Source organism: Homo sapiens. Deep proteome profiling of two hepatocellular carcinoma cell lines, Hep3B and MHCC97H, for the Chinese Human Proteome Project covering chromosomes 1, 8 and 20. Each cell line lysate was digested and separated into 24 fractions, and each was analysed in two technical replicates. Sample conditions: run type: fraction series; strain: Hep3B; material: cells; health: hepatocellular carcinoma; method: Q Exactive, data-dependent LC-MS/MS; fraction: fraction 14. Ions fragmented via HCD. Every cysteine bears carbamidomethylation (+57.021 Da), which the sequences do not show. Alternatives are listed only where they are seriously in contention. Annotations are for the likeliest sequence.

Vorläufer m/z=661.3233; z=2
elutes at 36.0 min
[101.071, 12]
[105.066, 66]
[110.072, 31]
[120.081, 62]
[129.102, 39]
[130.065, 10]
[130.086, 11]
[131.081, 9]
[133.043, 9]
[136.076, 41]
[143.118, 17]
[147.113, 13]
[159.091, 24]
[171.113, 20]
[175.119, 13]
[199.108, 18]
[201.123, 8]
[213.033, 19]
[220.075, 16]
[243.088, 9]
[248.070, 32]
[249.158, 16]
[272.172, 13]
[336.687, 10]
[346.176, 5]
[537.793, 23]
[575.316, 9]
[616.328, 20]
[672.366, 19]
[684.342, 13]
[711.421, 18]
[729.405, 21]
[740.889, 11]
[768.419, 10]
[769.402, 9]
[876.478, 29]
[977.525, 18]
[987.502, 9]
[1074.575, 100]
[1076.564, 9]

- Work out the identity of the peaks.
  y1 = 175.119, y2 = 272.172, y5 = 616.328, y6 = 729.405, y7 = 876.478, y8 = 977.525, y9 = 1074.575, y9^2 = 537.793, b2 = 248.070, a2 = 220.075, internal PT-CO = 171.113, internal PT = 199.108, internal PTF = 346.176, F immonium = 120.081, C(cam) immonium = 133.043

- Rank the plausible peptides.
  SCPTFLCALPR
Estimated confidence: 0.99

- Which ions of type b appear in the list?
  b2.

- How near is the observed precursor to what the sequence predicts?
  Compared with the calculated m/z (661.3232), the error amounts to +0.1 ppm.

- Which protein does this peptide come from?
  ATP synthase mitochondrial F1 complex assembly factor 1 (ATPAF1, Q5TC12), residues 193 to 203.

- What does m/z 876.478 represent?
  That's y7 at m/z 876.478, in other words the last 7 residues (FLCALPR), charge 1+.